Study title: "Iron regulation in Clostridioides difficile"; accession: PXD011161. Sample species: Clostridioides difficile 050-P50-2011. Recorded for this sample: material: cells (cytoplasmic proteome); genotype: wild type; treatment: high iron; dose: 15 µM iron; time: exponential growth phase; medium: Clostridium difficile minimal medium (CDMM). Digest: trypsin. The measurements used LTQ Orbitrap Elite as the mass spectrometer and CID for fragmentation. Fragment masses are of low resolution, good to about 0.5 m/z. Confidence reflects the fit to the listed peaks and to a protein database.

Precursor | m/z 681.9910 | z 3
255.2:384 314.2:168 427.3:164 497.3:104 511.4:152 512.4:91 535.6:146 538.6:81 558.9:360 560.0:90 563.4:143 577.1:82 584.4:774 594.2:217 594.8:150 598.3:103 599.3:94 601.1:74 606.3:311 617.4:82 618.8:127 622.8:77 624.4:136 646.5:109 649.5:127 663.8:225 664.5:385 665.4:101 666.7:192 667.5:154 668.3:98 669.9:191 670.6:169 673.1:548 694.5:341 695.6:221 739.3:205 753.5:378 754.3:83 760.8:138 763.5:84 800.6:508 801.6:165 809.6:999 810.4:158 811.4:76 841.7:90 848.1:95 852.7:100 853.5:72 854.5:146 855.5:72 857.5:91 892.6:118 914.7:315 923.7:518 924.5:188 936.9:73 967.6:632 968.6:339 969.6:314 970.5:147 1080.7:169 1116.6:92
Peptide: VVDLPGIYAM[Oxidation]DTFSNEEK
ID confidence: 0.99
Chemical formula: C90H138N20O32S
Monoisotopic mass: 2042.9507 Da
Precursor error: +0.2 ppm
Explained intensity: 31%
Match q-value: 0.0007
Measured neutral mass: 2042.951 Da
Order not fixed by the main ion series: G6-I7, Y8-A9, N15-K18
Explained peaks:
mz,ion
809.6,y(14)^2
923.7,y(16)^2
753.5,y(6)
558.9,y(9)^2
694.5,b(7)
606.3,y(5)
314.2,b(3)
427.3,b(4)
854.5,y(7)
563.4,b(6)-H2O
760.8,y(13)^2
646.5,b(12)^2
1116.6,y(9)
763.5,b(14)^2
754.3,y(6)+i
538.6,b(10)^2
855.5,y(7)+i